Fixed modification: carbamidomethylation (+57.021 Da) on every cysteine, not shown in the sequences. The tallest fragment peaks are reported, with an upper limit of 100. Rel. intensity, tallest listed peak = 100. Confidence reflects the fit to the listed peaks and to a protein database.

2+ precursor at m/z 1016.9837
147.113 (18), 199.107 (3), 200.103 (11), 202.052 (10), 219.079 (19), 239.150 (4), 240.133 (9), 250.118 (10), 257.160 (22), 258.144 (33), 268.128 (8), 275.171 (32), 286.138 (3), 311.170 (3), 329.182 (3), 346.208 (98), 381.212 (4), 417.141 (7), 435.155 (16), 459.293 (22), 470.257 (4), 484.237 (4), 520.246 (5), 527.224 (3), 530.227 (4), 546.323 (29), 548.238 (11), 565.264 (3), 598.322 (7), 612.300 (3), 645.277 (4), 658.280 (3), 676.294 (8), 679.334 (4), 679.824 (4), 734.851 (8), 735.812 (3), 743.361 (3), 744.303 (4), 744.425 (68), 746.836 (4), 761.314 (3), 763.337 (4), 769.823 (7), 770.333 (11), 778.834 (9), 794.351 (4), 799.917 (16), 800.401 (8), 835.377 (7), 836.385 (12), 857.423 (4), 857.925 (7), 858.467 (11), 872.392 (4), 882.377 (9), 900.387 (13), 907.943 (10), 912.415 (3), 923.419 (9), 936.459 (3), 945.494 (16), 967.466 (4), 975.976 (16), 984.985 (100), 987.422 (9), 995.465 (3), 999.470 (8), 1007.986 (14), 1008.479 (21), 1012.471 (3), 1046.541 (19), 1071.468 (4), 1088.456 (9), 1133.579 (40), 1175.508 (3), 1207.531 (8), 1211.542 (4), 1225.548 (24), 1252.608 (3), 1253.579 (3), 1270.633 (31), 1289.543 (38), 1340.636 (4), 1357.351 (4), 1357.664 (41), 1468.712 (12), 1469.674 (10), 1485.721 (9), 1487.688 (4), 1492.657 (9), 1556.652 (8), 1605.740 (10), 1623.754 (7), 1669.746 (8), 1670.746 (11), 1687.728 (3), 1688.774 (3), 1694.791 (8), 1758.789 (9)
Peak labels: y1 = 147.113, y2 = 275.171, y3 = 346.208, y4 = 459.293, y5 = 546.323, y7 = 744.425, y8 = 858.467, y9 = 945.494, y10 = 1046.541, y11 = 1133.579, y12 = 1270.633, y13 = 1357.664, y13²⁺ = 679.334, y14 = 1485.721, y14²⁺ = 743.361, y15²⁺ = 799.917, y16²⁺ = 857.423, y17²⁺ = 907.943, b2 = 219.079, b4 = 435.155, b5 = 548.238, b6 = 676.294, b7 = 763.337, b8 = 900.387, b9 = 987.422, b10 = 1088.456, b11 = 1175.508, b12 = 1289.543, b12²⁺ = 645.277, b16 = 1687.728, b17 = 1758.789, y2-H2O = 257.160, y2-NH3 = 258.144, y3-NH3 = 329.182, y12-H2O = 1252.608, y13-NH3 = 1340.636, y14-NH3 = 1468.712, y14-NH3²⁺ = 734.851, b4-H2O = 417.141, b5-CH4SO = 484.237, b5-H2O = 530.227, b6-CH4SO = 612.300, b6-H2O = 658.280, b8-CH4SO = 836.385, b8-H2O = 882.377, b9-CH4SO = 923.419, b12-CH4SO = 1225.548, b14-NH3²⁺ = 735.812, b15-H2O = 1556.652, b15-H2O²⁺ = 778.834, b16-CH4SO = 1623.754, b16-H2O = 1669.746, b16-NH3 = 1670.746, b16-H2O²⁺ = 835.377, b17-CH4SO = 1694.791, a5 = 520.246, a8 = 872.392, precursor-CH4SO²⁺ = 984.985, precursor-H2O²⁺ = 1007.986, precursor-NH3²⁺ = 1008.479, internal PT = 199.107, internal AQ = 200.103, internal PTS-H2O = 268.128, internal PTS = 286.138, internal PTSIA = 470.257, internal PTSIAQ = 598.322, y16²⁺ M+1 = 857.925
Peptide matches: {"AM(+15.99)TDLQSHSTSNPTSIAQK": "very high"}
Mods: oxidation on M2
Molecular formula: C82H137N25O33S
Monoisotopic mass: 2031.9531 Da
Bonds covered: 16 of 18
Observed mass: 2031.953 Da

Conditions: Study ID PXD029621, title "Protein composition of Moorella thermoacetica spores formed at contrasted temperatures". The biological material was derived from Moorella thermoacetica ATCC 39073. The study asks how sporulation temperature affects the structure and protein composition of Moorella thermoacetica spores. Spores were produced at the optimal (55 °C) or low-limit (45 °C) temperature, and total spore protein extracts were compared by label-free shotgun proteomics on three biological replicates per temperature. Experimental condition: strain: ATCC 39073; material: spores; treatment: sporulation at 55 °C; medium: meat liver agar; extract: total spore protein extract. Enzyme: trypsin. Precursors were fragmented using HCD; instrument: Exactive Plus.